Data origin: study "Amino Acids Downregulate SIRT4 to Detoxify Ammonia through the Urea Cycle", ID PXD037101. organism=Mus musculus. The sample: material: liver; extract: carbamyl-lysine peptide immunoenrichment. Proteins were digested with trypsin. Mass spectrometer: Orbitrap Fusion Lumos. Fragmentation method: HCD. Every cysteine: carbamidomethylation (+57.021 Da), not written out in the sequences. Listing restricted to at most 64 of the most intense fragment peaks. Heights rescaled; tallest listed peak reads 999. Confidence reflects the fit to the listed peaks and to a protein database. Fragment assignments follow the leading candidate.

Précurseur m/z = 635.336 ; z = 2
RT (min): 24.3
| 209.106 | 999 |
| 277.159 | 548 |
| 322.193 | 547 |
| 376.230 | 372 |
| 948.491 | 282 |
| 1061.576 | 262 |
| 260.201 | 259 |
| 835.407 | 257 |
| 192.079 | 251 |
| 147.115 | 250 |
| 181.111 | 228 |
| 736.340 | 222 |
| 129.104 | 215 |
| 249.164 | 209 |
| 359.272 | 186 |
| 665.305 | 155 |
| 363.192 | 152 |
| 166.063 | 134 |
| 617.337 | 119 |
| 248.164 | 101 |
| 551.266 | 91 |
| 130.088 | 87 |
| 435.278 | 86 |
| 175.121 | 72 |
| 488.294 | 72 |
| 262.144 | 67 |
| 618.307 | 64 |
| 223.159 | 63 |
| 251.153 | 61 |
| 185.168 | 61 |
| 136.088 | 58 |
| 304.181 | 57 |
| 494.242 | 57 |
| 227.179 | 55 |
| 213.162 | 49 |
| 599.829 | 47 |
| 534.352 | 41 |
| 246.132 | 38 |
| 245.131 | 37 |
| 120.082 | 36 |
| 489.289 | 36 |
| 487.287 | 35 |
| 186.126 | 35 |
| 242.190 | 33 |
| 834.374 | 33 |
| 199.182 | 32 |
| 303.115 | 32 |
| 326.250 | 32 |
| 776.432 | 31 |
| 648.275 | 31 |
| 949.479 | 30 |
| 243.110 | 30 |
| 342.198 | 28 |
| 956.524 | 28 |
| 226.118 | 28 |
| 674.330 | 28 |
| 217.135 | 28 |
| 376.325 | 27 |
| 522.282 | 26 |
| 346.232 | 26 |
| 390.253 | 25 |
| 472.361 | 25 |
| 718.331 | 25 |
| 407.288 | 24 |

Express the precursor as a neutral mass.
1268.657 Da, obtained as 2 × (m/z − 1.00728).

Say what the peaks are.
y1 = 147.12, y2 = 262.14, y3 = 363.19, y4 = 494.24, y5 = 551.27, y6 = 665.31, y7 = 736.34, y8 = 835.41, y9 = 948.49, y10 = 1061.58, y11(2+) = 599.83, b2 = 209.11, b3 = 322.19, b4 = 435.28, b5 = 534.35, y1-H2O = 129.10, y1-NH3 = 130.09, y6-NH3 = 648.28, y7-H2O = 718.33, y10-H2O(2+) = 522.28, b3-H2O = 304.18, a2 = 181.11, int IV-CO = 185.17, int LI-CO = 199.18, int IV = 213.16, int HL-CO = 223.16, int LI = 227.18, int ANG = 243.11, int HL = 251.15, int NGM = 303.12, int LIV = 326.25

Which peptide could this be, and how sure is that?
AHLIVANGMTDK, 99%

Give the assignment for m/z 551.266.
The signal at m/z 551.266 is annotated y5: the last 5 residues (GMTDK), charge 1+.

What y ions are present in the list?
y1, y2, y3, y4, y5, y6, y7, y8, y9, y10 and y11.

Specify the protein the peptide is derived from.
Very long chain fatty acid elongase 2 (Elovl2, Q9JLJ4), residues 278 to 289.

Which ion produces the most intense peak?
The annotation at m/z 209.106 is b2, which stands for the first 2 residues (AH), charge 1+.